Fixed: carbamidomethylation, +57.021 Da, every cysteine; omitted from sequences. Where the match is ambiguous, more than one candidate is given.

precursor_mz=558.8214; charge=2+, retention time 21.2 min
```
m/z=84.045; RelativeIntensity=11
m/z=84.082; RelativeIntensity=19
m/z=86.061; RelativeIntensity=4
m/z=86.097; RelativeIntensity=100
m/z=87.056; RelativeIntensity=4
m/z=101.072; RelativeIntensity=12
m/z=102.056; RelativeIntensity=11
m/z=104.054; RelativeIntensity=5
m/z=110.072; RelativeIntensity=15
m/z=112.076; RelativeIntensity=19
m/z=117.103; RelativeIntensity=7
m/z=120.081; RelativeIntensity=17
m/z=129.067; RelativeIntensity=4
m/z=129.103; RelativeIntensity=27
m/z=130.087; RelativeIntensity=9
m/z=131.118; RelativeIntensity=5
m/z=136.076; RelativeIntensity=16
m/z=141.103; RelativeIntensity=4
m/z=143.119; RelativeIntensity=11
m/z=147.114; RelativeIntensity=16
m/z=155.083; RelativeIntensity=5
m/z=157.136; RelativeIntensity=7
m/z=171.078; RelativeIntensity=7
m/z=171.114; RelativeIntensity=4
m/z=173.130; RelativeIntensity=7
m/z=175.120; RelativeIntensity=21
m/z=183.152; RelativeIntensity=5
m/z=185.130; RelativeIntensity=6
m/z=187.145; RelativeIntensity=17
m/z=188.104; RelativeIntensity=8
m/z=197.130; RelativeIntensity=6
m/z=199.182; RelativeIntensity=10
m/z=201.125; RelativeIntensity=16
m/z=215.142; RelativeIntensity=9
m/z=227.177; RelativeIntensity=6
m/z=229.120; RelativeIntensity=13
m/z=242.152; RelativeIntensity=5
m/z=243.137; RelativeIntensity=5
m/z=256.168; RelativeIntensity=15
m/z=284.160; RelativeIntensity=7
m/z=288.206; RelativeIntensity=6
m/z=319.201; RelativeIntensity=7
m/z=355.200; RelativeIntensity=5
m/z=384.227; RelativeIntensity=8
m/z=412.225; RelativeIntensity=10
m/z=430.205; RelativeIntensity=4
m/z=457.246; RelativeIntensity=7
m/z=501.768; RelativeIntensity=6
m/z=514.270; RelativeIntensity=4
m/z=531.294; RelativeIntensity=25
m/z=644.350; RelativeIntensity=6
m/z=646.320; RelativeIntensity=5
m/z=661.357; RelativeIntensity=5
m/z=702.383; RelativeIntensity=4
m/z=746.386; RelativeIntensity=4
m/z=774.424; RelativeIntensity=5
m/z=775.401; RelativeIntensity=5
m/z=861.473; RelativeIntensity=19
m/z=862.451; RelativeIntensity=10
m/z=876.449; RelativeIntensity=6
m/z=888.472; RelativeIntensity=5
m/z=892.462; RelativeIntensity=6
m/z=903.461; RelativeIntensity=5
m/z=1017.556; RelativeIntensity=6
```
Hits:
1. VK[+27.9949]SLNDITAK [likely]
2. [+27.9949]-VKSLNDITAK [long shot]
Source protein: ATP synthase peripheral stalk subunit OSCP, mitochondrial (ATP5PO, P48047)
Protein positions: 89-98
Protein's organism: Homo sapiens
Measured neutral mass: 1115.628 Da
Peak labels for the first candidate: y1 +K = 147.114, y3 +TA = 319.201, y6 +NDI = 661.357, y8 +SL = 861.473, y9 +K[+27.9949] = 1017.556, b2 +VK[+27.9949] = 256.168, y1-H2O = 129.103, y1-NH3 = 130.087, y2-NH3 = 201.125, K-NH3 immonium = 84.082, L/I immonium = 86.097, N immonium = 87.056

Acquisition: Biological source: Homo sapiens. FFPE sections deparaffinized (xylene, ethanol series), lysed/reduced/alkylated at 99°C, trypsin digested, C18 desalted; EASY-nLC 1200 C18 75 min gradient on Q Exactive HF-X, DDA, HCD. The sample: material: kidney biopsy, formalin-fixed paraffin-embedded; clinical group: focal segmental glomerulosclerosis (children). The protease here was trypsin. The spectra were recorded with HCD fragmentation.